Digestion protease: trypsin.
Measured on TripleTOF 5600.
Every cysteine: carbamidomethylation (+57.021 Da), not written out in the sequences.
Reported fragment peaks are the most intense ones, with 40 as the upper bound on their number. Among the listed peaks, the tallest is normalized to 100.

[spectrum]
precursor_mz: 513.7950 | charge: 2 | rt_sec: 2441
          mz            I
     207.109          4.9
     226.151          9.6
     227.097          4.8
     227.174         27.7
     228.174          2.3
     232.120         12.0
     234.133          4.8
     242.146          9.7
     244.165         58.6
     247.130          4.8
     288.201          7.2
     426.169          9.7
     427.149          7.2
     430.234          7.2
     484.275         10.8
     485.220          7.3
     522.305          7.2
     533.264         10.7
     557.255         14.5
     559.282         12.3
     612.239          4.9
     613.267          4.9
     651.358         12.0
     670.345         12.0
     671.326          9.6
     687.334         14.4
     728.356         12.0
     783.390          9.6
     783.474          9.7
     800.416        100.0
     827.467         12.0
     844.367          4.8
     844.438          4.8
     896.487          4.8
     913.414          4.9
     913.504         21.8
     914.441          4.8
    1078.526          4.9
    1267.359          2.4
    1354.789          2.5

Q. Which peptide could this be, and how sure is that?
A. LLLQEADPK
Assignment confidence: 0.99

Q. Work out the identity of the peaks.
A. y2+ at 244.165 | y4+ at 430.234 | y5+ at 559.282 | y6+ at 687.334 | y7+ at 800.416 | y8+ at 913.504 | b2+ at 227.174 | y4-NH3++ at 207.109 | y7-NH3+ at 783.390 | y8-NH3+ at 896.487